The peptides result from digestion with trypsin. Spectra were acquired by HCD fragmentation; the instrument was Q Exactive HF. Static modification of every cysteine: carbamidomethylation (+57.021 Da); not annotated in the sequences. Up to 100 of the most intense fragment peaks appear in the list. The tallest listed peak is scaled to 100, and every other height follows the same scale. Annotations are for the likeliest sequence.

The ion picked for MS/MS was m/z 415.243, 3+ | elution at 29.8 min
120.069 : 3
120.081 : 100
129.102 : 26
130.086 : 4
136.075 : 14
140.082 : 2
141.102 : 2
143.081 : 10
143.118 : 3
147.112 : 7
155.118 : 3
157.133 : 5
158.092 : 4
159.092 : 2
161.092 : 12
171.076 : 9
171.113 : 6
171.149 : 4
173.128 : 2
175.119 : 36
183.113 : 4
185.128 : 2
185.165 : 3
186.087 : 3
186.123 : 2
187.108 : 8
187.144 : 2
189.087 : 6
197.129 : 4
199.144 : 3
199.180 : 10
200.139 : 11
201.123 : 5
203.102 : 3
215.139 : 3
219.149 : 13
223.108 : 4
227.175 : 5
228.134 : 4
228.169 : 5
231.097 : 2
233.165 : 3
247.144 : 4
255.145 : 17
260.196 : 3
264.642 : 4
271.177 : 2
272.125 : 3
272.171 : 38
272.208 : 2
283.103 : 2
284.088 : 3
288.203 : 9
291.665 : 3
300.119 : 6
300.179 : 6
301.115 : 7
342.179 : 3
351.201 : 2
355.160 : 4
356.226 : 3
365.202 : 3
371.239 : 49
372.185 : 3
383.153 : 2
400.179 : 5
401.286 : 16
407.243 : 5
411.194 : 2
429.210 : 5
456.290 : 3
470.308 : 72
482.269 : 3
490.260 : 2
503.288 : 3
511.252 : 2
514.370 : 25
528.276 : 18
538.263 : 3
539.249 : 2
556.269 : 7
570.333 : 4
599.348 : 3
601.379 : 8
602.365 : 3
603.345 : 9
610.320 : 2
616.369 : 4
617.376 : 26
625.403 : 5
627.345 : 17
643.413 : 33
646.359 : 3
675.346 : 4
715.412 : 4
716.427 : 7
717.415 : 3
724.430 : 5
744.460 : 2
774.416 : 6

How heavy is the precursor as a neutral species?
Evaluating 3 × (m/z − 1.00728) gives 1242.707 Da.

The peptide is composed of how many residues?
Residue count: 11.

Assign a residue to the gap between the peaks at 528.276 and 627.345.
The spacing of 99.069 matches valine (V), whose residue mass is 99.068.

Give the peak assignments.
120.081 [imm(F)], 158.092 [y1-NH3], 171.149 [internal VV-CO], 175.119 [y1], 186.087 [internal QG], 186.123 [y3++], 197.129 [internal VP], 199.144 [internal VV], 219.149 [internal VF-CO], 228.169 [b2], 247.144 [internal VF], 255.145 [y2-NH3], 264.642 [b5++], 272.125 [internal GDV], 272.171 [y2], 301.115 [internal QGD], 356.226 [b3], 371.239 [y3], 400.179 [internal QGDV], 429.210 [internal KQGD], 470.308 [y4], 511.252 [b5-NH3], 528.276 [b5], 599.348 [a6], 610.320 [b6-NH3], 617.376 [y5], 627.345 [b6], 774.416 [b7]

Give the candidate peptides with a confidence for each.
VKQGDVFVVPR (confidence 99%)

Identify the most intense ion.
m/z 120.081 is imm(F): the immonium ion of phenylalanine.

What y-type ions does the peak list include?
y1, y2, y3, y4 and y5.